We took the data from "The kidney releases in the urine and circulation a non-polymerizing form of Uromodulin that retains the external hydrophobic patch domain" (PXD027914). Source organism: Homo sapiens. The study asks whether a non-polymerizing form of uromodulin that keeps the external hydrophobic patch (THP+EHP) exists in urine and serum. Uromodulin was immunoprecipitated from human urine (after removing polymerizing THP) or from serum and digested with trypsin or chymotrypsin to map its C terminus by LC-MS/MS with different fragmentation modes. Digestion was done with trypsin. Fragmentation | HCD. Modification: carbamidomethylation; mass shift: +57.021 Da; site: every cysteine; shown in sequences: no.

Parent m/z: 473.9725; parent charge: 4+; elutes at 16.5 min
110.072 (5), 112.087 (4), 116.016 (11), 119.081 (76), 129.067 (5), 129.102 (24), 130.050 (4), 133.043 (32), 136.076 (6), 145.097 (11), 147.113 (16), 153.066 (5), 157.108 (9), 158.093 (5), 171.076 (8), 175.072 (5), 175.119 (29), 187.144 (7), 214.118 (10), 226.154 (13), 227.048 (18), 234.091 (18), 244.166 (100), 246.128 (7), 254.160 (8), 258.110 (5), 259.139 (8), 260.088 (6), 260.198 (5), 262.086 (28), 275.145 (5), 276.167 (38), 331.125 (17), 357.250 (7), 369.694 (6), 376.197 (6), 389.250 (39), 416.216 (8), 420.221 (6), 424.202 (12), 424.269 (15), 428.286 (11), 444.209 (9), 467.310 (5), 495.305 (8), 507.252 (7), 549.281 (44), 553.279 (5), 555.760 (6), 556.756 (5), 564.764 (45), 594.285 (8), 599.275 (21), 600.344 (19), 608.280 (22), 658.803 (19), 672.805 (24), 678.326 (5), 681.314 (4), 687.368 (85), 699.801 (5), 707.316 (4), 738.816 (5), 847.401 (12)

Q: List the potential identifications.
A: RPIGASCRDDSECITR
Probability: 99%

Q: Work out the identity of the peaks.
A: 564.764 -> b10^2+, 549.281 -> y4, 389.250 -> y3, 276.167 -> y2, 133.043 -> C(cam) immonium, 175.119 -> y1, 672.805 -> b12^2+, 608.280 -> b11^2+, 599.275 -> b11-H2O^2+, 424.269 -> b4, 157.108 -> y1-H2O, 259.139 -> y2-NH3, 254.160 -> b2, 495.305 -> b5, 507.252 -> b9^2+, 555.760 -> b10-H2O^2+, 158.093 -> y1-NH3, 699.801 -> y11^2+, 467.310 -> a5, 275.145 -> y4^2+, 678.326 -> y5, 112.087 -> R-NH3 immonium